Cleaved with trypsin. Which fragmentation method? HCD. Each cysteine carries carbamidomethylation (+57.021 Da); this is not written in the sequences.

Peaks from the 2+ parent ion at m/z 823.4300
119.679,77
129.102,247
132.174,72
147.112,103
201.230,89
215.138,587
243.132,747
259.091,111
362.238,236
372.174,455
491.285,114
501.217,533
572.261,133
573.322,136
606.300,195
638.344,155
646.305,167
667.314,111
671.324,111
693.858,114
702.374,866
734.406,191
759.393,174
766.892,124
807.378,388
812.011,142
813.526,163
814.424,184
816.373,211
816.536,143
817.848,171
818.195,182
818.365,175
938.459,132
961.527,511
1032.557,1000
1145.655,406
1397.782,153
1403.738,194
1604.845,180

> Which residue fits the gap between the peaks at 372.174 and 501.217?
Here the gap is 129.043, a match for glutamate (E) with its residue mass of 129.043.

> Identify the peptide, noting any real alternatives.
* LEEELANLKDESKK (prob. 99%)

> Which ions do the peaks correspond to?
147.11 = y1, 362.24 = y3, 491.29 = y4, 606.30 = y5, 734.41 = y6, 961.53 = y8, 1032.56 = y9, 1145.66 = y10, 573.32 = y10²⁺, 1403.74 = y12, 702.37 = y12²⁺, 766.89 = y13²⁺, 243.13 = b2, 372.17 = b3, 501.22 = b4, 129.10 = y1-H2O, 693.86 = y12-NH3²⁺, 215.14 = a2, 814.42 = precursor-H2O²⁺, 259.09 = int. EE

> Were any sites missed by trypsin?
Missed sites: 2, after K9 and K13.

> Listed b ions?
b2, b3 and b4.